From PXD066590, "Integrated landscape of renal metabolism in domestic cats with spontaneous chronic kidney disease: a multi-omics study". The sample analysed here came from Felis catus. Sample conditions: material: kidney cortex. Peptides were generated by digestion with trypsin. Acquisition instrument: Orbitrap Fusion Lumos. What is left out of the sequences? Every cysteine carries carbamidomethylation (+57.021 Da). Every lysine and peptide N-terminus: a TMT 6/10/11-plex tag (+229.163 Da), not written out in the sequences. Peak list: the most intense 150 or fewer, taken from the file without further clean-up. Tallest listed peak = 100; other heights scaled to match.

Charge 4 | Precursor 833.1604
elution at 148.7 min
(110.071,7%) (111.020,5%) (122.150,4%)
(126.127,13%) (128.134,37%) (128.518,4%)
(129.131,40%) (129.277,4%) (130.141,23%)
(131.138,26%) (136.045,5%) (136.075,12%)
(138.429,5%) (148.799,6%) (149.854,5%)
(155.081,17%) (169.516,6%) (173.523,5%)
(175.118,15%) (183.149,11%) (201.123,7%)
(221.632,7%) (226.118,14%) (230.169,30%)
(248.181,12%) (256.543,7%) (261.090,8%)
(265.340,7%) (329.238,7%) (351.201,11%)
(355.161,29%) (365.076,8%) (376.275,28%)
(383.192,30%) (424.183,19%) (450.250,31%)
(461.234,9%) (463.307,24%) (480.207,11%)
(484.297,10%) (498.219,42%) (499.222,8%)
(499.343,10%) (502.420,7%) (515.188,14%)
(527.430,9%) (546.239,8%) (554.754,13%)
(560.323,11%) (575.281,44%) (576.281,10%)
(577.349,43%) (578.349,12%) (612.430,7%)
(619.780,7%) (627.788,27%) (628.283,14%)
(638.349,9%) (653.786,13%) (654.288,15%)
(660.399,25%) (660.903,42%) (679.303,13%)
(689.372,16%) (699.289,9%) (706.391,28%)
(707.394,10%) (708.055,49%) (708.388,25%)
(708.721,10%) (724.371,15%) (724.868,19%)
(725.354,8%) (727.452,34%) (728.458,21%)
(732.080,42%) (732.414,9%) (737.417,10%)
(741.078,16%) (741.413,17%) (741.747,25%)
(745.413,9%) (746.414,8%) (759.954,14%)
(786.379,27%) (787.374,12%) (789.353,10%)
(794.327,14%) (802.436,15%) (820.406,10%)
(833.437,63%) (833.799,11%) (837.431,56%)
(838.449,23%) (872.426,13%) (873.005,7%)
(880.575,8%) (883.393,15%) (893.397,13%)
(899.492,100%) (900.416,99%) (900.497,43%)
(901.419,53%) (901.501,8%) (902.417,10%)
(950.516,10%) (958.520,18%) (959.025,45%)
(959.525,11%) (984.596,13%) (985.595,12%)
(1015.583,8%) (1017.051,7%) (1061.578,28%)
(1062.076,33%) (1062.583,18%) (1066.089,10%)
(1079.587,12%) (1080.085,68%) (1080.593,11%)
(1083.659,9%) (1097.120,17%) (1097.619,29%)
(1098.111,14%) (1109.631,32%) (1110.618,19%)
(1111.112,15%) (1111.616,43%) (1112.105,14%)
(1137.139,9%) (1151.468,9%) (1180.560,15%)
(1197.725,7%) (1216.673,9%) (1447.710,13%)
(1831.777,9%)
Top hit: ACNPNNPQECLLLEPGLDDIMENSK
How sure: almost certain
Mods: only the fixed ones
Elemental formula: C134[13C]8H231N35[15N]2O48S3
Bonds covered: 13 of 24
Protein: Angiotensin-converting enzyme 2 (ACE2, Q56H28)
Protein positions: 132-156
Neutral mass: 3328.612 Da
Annotated peaks: y1+ (376.275), y2+ (463.307), y3+ (577.349), y4+ (706.391), y5+ (837.431), y6+ (950.516), y8+ (1180.560), y11+ (1447.710), y11++ (724.371), y15++ (958.520), b2+ (461.234), b3+ (575.281), b5+ (786.379), b6+ (900.416), y3-NH3+ (560.323), y4-NH3+ (689.372), y5-NH3+ (820.406), b6-NH3+ (883.393), a6+ (872.426), int(PQE) (355.161), int(PGLD) (383.192), int(PGLDD) (498.219), int(PQEC) (515.188), int(PQECL) (628.283), tag ion (230.169), tag reporter (126.127), tag reporter (128.134), tag reporter (129.131), tag reporter (130.141), tag reporter (131.138), int(PGLDD) 13C (499.222), b3+ 13C (576.281), y3+ 13C (578.349), y4+ 13C (707.394), y11++ 13C (724.868), b5+ 13C (787.374), b6+ 13C (901.419), b6+ 13C2 (902.417)